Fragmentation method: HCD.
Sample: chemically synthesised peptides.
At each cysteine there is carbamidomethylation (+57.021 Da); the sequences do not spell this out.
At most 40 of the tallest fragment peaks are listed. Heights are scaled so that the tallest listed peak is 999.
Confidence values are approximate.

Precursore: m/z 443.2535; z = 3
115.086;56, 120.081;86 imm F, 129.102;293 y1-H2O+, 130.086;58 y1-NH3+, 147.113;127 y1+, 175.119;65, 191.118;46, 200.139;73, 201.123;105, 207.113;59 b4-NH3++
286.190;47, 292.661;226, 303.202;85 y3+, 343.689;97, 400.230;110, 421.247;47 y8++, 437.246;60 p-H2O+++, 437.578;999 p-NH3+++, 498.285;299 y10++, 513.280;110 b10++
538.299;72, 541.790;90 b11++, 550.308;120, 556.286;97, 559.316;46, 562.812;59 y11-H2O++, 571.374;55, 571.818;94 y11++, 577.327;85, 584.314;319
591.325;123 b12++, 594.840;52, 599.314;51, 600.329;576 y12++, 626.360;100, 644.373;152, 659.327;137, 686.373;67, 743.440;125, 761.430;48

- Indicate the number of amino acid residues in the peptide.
  Peptide length = 13 residues.

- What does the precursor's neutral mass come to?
  Take the m/z, subtract 1.00728, multiply what remains by 3, and you get 1326.739 Da.

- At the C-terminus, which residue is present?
  K = lysine.

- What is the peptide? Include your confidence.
  KGFPGRPGLDGVK (confident, 99%)

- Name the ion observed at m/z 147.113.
  For m/z 147.113, the assignment is y1+: the last residue (K), charge 1+.

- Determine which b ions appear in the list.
  b10, b11 and b12.